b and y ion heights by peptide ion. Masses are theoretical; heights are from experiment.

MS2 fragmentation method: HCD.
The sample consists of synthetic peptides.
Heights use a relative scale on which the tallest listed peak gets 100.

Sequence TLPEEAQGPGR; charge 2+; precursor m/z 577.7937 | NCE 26
175.119 1 y1
215.139 6 b2
232.140 1 y2
257.640 1 y5^2
312.192 1 b3
329.193 1 y3
386.215 3 y4
441.234 1 b4
470.728 100 y9^2
514.273 1 y5
527.270 1 y10^2
570.277 1 b5
585.310 2 y6
641.314 1 b6
714.353 3 y7
769.373 1 b7
843.396 1 y8
923.447 1 b9
940.448 13 y9

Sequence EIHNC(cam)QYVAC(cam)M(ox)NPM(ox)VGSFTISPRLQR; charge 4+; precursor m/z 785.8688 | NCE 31
175.119 14 y1
380.193 7 b3
391.666 3 b6^2
473.198 13 b7^2
494.236 6 b4
503.273 3 y13^3
522.732 8 b8^2
535.624 44 y14^3
559.327 3 y9^2
602.844 5 y10^2
631.354 57 y11^2
654.266 7 b5
680.888 65 y12^2
754.406 18 y13^2
782.325 25 b6
802.932 100 y14^2
859.954 17 y15^2
933.472 8 y16^2
945.388 40 b7
1013.487 9 y17^2
1044.457 26 b8
1049.005 11 y18^2
1115.494 21 b9

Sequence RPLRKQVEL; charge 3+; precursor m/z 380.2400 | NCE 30
132.102 37 y1
254.161 3 b2
262.177 10 b4^2
326.224 12 b5^2
367.245 2 b3
390.254 45 b6^2
439.788 22 b7^2
491.806 1 y8^2
504.309 100 b8^2
523.346 3 b4
779.500 1 b6
982.604 1 y8

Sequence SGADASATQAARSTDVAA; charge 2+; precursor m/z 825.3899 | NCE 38
145.061 84 b2
161.092 25 y2
216.098 70 b3
260.160 2 y3
331.125 100 b4
375.187 4 y4
402.162 37 b5
489.194 14 b6
560.231 8 b7
661.279 2 b8
719.368 21 y7
790.405 29 y8
860.374 2 b10
861.442 41 y9
1087.513 7 b12
1090.549 65 y11
1161.586 44 y12
1174.545 2 b13
1248.618 62 y13
1319.655 20 y14
1390.619 28 b15
1434.682 7 y15

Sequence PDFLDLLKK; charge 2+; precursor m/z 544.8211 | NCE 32
147.113 63 y1
213.087 100 b2
275.208 24 y2
360.155 40 b3
388.292 12 y3
501.376 25 y4
588.266 24 b5
616.403 37 y5
701.350 21 b6
729.487 29 y6
876.555 50 y7
991.582 73 y8

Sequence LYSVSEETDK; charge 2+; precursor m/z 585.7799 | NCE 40
147.113 91 y1
262.140 39 y2
277.155 52 b2
363.187 89 y3
364.187 22 b3
492.230 60 y4
621.273 35 y5
708.305 94 y6
807.373 34 y7
894.405 100 y8
1057.468 23 y9

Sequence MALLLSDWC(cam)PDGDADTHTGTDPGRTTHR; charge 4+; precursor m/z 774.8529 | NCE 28
175.119 20 y1
203.085 34 b2
243.137 4 y6^3
316.169 62 b3
412.728 100 y7^2
413.226 37 y3
429.253 24 b4
470.241 2 y8^2
514.273 2 y4
542.337 5 b5
549.276 5 y10^2
598.942 4 y17^3
599.800 4 y11^2
637.284 4 y18^3
668.329 10 y12^2
669.635 27 y19^3
718.853 19 y13^2
722.979 21 y20^3
744.396 6 b7
776.367 5 y14^2
811.885 16 y15^2
824.449 40 y7
852.358 4 y23^3
897.909 22 y17^2
930.475 3 b8
955.423 9 y18^2
1003.949 98 y19^2
1083.964 14 y20^2
1097.545 5 y10

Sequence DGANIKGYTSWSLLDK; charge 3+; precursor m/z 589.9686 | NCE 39
147.113 59 y1
173.056 87 b2
244.093 38 b3
262.140 100 y2
358.136 36 b4
375.224 66 y3
471.220 19 b5
488.308 34 y4
575.340 89 y5
599.315 4 b6
649.343 10 y11^2
656.336 18 b7
761.419 31 y6
798.425 9 y14^2
819.400 11 b8
848.451 20 y7
949.499 7 y8
1007.479 4 b10
1112.562 4 y9
1169.584 9 y10
1297.679 3 y11

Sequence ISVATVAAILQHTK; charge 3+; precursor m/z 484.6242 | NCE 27
147.113 6 y1
201.123 44 b2
248.160 9 y2
300.192 3 b3
313.685 6 y5^2
370.227 4 y6^2
385.219 12 y3
405.745 6 y7^2
441.264 17 y8^2
490.798 13 y9^2
513.278 17 y4
541.322 31 y10^2
571.345 3 b6
576.840 60 y11^2
626.362 100 y5
626.375 100 y12^2
653.380 3 b13^2
669.891 89 y13^2
713.419 3 b8
739.446 25 y6
810.483 41 y7
881.520 60 y8
980.589 14 y9
1081.636 7 y10
1152.674 5 y11

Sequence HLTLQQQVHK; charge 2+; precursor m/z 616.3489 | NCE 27
147.113 5 y1
251.150 75 b2
284.172 19 y2
352.198 10 b3
543.296 25 b9^2
547.819 15 y9^2
639.357 3 y5
721.399 3 b6
767.416 6 y6
849.458 9 b7
880.500 19 y7
948.526 28 b8
981.548 100 y8
1094.632 15 y9

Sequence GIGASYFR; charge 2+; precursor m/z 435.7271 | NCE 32
171.113 10 b2
175.119 6 y1
228.134 8 b3
286.645 1 y4^2
299.171 1 b4
322.187 3 y2
485.251 5 y3
572.283 18 y4
643.320 7 y5
700.341 100 y6